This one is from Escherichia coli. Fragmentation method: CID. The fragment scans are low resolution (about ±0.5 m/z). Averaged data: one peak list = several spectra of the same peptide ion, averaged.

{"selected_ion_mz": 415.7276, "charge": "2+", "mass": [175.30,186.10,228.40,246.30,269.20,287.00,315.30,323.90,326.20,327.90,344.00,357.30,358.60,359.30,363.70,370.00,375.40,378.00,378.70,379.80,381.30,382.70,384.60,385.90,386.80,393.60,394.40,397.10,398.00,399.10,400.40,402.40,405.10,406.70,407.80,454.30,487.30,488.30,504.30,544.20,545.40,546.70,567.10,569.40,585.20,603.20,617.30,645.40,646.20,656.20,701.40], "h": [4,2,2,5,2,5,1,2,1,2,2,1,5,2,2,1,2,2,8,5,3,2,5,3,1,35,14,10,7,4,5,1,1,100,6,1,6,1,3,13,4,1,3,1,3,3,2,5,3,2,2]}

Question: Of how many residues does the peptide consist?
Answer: Number of residues: 10.

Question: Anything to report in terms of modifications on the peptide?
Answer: No modification to report.

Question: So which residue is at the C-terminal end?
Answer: R, that is, arginine.

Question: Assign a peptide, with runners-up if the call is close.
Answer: {"GGATGAGIAR": 0.99}

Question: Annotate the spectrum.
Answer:
| m/z | ion |
|---|---|
| 175.30 | y1 |
| 246.30 | y2 |
| 359.30 | y3 |
| 487.30 | y5 |
| 544.20 | y6 |
| 645.40 | y7 |
| 287.00 | b4 |
| 585.20 | b8 |
| 397.10 | b6-18 |
| 378.70 | y9-18^2+ or y9-17^2+ |
| 406.70 | precursor-18^2+ |
| 488.30 | y5 iso1 |

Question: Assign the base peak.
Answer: The annotation at m/z 406.70 is precursor-18^2+, which stands for the whole peptide after loss of water.